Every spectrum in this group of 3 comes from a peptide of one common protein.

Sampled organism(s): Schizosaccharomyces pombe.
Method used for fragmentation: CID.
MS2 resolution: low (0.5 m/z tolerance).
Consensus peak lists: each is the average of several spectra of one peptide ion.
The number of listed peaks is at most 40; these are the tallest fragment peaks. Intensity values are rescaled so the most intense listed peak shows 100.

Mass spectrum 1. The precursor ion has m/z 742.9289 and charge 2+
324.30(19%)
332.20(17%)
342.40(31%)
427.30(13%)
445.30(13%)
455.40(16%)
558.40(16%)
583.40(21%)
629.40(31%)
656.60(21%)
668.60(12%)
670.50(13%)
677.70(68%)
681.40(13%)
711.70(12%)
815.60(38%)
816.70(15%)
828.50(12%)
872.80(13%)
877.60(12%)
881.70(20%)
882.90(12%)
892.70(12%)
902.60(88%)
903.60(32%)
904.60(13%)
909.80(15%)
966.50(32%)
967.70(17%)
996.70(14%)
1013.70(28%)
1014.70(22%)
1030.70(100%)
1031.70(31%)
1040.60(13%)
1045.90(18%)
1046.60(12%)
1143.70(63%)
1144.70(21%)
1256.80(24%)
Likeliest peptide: MPLLQSSVALLGQK
How sure: 99%
Explained peaks: 332.20 (y3 +GQK), 445.30 (y4 +L), 558.40 (y5 +L), 629.40 (y6 +A), 815.60 (y8 +SV), 902.60 (y9 +S), 1030.70 (y10 +Q), 1143.70 (y11 +L), 1256.80 (y12 +L), 677.70 (y13++ +P), 342.40 (b3 +MPL), 455.40 (b4 +L), 583.40 (b5 +Q), 670.50 (b6 +S), 1040.60 (b10), 1013.70 (y10-NH3), 668.60 (y13-H2O++), 324.30 (b3-H2O), 828.50 (a8), 427.30 (a4 or y4-H2O), 816.70 (y8 isotope), 903.60 (y9 isotope), 1014.70 (y10-NH3 isotope), 1031.70 (y10 isotope), 1144.70 (y11 isotope)

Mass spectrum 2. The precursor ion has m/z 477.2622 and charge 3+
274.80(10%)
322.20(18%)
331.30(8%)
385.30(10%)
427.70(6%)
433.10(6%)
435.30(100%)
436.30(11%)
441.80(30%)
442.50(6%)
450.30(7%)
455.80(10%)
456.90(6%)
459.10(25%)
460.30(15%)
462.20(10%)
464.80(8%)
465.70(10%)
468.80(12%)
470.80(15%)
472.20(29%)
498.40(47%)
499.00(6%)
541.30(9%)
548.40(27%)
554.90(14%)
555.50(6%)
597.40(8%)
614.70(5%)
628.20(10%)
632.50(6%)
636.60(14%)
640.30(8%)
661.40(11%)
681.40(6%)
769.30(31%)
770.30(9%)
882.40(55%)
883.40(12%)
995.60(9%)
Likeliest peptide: IPSNEVELLIM[Oxidation]R
How sure: 99%
Explained peaks: 322.20 (y2 +M[Oxidation]R), 435.30 (y3 +I), 548.40 (y4 +L), 274.80 (y4++), 661.40 (y5 +L), 331.30 (y5++), 541.30 (b5), 640.30 (b6 +V), 769.30 (b7 +E), 385.30 (b7++), 882.40 (b8 +L), 441.80 (b8++), 995.60 (b9 +L), 498.40 (b9++), 554.90 (b10++ +I), 436.30 (y3 isotope), 770.30 (b7 isotope), 883.40 (b8 isotope)

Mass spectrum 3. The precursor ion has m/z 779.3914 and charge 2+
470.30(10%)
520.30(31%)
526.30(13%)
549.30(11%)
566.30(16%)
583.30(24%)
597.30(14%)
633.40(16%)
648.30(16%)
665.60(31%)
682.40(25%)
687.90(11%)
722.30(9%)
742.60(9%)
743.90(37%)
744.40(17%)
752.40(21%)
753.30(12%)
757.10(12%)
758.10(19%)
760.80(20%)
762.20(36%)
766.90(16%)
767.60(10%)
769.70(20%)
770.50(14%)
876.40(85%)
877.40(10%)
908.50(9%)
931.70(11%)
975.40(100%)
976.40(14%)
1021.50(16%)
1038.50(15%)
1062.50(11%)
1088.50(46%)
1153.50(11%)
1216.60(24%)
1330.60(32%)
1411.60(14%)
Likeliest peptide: NLNQIVNELDEEK
How sure: 99%
Explained peaks: 520.30 (y4), 633.40 (y5 +L), 762.20 (y6 +E), 876.40 (y7 +N), 975.40 (y8 +V), 1088.50 (y9 +I), 1216.60 (y10 +Q), 1330.60 (y11 +N), 665.60 (y11++), 722.30 (y12++ +L), 470.30 (b4), 583.30 (b5 +I), 682.40 (b6 +V), 1038.50 (b9 +NEL), 1153.50 (b10 +D), 1411.60 (b12 +EE), 744.40 (y6-H2O), 566.30 (b5-NH3), 908.50 (b8-NH3), 1021.50 (b9-NH3), 877.40 (y7 isotope), 976.40 (y8 isotope)

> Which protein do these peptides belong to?
Probable 26S proteasome regulatory subunit rpn9 (rpn9, Q9US13).

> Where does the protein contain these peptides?
NLNQIVNELDEEK (99-111), MPLLQSSVALLGQK (263-276), IPSNEVELLIMR (307-318).

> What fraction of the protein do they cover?
Coverage = 39/381 residues = 10%.